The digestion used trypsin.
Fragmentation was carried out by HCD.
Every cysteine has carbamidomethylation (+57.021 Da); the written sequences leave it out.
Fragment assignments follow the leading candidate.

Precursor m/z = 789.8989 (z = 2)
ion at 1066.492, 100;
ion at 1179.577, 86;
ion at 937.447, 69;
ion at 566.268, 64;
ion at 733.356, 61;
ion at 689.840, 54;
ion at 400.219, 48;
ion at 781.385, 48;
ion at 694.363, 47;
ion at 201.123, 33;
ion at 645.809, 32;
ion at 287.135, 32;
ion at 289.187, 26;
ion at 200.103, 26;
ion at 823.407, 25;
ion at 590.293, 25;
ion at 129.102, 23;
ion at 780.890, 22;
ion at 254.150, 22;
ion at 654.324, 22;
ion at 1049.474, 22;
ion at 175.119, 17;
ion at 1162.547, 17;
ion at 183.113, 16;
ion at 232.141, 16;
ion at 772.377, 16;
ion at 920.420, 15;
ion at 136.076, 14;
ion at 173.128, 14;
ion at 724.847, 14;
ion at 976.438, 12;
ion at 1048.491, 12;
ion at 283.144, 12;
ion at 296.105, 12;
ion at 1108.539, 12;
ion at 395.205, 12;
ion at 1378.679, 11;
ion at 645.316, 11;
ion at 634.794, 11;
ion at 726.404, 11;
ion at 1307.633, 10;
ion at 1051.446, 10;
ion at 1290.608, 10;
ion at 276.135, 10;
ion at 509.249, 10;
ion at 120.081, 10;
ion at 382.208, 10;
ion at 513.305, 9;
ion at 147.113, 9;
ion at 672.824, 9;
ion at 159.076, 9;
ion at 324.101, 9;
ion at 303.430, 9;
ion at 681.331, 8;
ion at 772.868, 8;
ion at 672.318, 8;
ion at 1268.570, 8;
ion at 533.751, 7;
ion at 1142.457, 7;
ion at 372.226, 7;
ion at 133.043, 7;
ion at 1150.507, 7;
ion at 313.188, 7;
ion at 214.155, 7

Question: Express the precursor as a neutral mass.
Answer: Applying (m/z − 1.00728) × 2 yields 1577.783 Da.

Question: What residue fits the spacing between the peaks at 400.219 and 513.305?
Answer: The spacing of 113.086 matches leucine or isoleucine (L/I), whose residue mass is 113.084.

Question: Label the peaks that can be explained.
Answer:
m/z 175.119: y1 +R
m/z 232.141: y2 +G
m/z 395.205: y3 +Y
m/z 509.249: y4 +N
m/z 566.268: y5 +G
m/z 694.363: y6 +K
m/z 823.407: y7 +E
m/z 937.447: y8 +N
m/z 1066.492: y9 +E
m/z 533.751: y9²⁺
m/z 1179.577: y10 +L
m/z 590.293: y10²⁺
m/z 1307.633: y11 +Q
m/z 654.324: y11²⁺
m/z 1378.679: y12 +A
m/z 689.840: y12²⁺
m/z 733.356: y13²⁺ +S
m/z 201.123: b2 +IS
m/z 400.219: b4 +AQ
m/z 513.305: b5 +L
m/z 920.420: y8-NH3
m/z 1048.491: y9-H2O
m/z 1049.474: y9-NH3
m/z 1162.547: y10-NH3
m/z 1290.608: y11-NH3
m/z 645.316: y11-H2O²⁺
m/z 645.809: y11-NH3²⁺
m/z 681.331: y12-NH3²⁺
m/z 724.847: y13-NH3²⁺
m/z 183.113: b2-H2O
m/z 254.150: b3-H2O
m/z 382.208: b4-H2O
m/z 173.128: a2
m/z 372.226: a4
m/z 780.890: parent-H2O²⁺
m/z 781.385: parent-NH3²⁺
m/z 159.076: int SA
m/z 200.103: int AQ
m/z 287.135: int SAQ
m/z 313.188: int AQL
m/z 136.076: imm(Y)

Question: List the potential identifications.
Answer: ISAQLENEKGNYGR 99%

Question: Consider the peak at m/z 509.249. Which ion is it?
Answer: mz=509.249; ion=y4; description=the last 4 residues (NYGR), charge 1+

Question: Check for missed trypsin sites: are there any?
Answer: The count is 1, after K9.